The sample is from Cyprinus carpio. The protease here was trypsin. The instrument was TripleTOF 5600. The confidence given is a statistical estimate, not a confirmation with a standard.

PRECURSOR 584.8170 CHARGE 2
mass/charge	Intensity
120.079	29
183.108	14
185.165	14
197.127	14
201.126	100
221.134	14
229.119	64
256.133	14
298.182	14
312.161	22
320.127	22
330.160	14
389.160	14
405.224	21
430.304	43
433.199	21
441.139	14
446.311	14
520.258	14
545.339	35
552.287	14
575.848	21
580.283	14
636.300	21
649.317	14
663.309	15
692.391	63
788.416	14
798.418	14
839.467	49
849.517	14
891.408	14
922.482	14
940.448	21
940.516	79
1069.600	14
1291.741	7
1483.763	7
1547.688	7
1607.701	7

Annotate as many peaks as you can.
120.079 Imm-F
201.126 a(2)
229.119 b(2)
312.161 b(3)-H2O
320.127 internal-FDG
430.304 y(4)
545.339 y(5)
692.391 y(6)
839.467 y(7)
940.516 y(8)

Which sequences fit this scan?
DITFFDGLIK - near certain

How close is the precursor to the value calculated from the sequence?
We calculate m/z 584.8161, so the error is +1.6 ppm.

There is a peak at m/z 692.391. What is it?
The peak at m/z 692.391 belongs to y(6), i.e. the last 6 residues (FDGLIK), charge 1+.